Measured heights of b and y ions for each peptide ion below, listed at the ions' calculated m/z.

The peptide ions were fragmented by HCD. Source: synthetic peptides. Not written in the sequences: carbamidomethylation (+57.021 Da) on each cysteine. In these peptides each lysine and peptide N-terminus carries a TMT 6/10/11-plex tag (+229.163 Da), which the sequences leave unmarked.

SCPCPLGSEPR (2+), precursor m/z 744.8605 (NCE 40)
175.1190 28% <y_1>
272.1717 100% <y_2>
317.2022 25% <b_1>
401.2143 2% <y_3>
477.2329 31% <b_2>
488.2463 2% <y_4>
545.2678 5% <y_5>
574.2856 2% <b_3>
658.3519 2% <y_6>
734.3163 18% <b_4>
755.4046 8% <y_7>
915.4353 1% <y_8>
944.4531 3% <b_6>
1001.4746 3% <b_7>
1012.4880 9% <y_9>
1088.5066 2% <b_8>
1172.5187 2% <y_10>
1217.5492 2% <b_9>
1314.6019 2% <b_10>

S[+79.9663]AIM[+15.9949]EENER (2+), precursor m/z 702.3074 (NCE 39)
175.1190 100% <y_1>
304.1616 11% <y_2>
397.1686 33% <b_1>
418.2045 42% <y_3>
468.2057 7% <b_2>
547.2471 35% <y_4>
581.2897 26% <b_3>
676.2897 21% <y_5>
728.3251 4% <b_4>
823.3251 5% <y_6>
857.3677 3% <b_5>
1007.4462 3% <y_8>

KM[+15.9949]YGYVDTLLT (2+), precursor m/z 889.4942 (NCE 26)
233.1496 2% <y_2>
559.3094 3% <b_5^2>
587.4281 1% <b_1>
608.8436 7% <b_6^2>
666.3571 37% <b_7^2>
716.8810 48% <b_8^2>
773.4230 100% <b_9^2>
829.9650 88% <b_10^2>
1117.6116 1% <b_5>
1216.6801 2% <b_6>
1331.7070 2% <b_7>
1432.7546 1% <b_8>
1545.8387 2% <b_9>

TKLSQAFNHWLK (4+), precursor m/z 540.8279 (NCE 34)
331.2179 6% <b_1>
344.7415 3% <b_2^2>
376.2757 50% <y_1>
401.2836 4% <b_3^2>
406.7527 7% <y_4^2>
444.7996 6% <b_4^2>
463.7741 2% <y_5^2>
489.3598 87% <y_2>
495.9575 12% <b_9^3>
508.8289 29% <b_5^2>
544.3474 56% <b_6^2>
557.9839 4% <b_10^3>
595.6786 2% <b_11^3>
617.8817 40% <b_7^2>
674.9031 100% <b_8^2>
736.9142 1% <y_10^2>
743.4326 11% <b_9^2>
812.4980 5% <y_4>
888.5919 2% <b_4>
926.5410 2% <y_5>
1016.6505 2% <b_5>
1087.6876 2% <b_6>
1234.7560 2% <b_7>
1348.7990 5% <b_8>

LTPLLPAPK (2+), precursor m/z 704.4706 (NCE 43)
343.2543 52% <b_1>
376.2757 10% <y_1>
444.3019 39% <b_2>
473.3285 100% <y_2>
541.3547 2% <b_3>
544.3656 7% <y_3>
641.4184 38% <y_4>
654.4388 20% <b_4>
754.5024 4% <y_5>
767.5228 10% <b_5>
935.6127 2% <b_7>
964.6393 4% <y_7>

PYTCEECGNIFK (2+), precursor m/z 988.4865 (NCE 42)
327.2230 10% <b_1>
376.2757 100% <y_1>
490.2863 76% <b_2>
523.3442 74% <y_2>
591.3340 42% <b_3>
636.4282 20% <y_3>
750.4711 7% <y_4>
751.3646 24% <b_4>
807.4926 13% <y_5>
880.4072 34% <b_5>
967.5233 11% <y_6>
1009.4498 23% <b_6>
1096.5658 5% <y_7>
1169.4805 9% <b_7>
1226.5020 7% <b_8>
1340.5448 24% <b_9>
1453.6289 4% <b_10>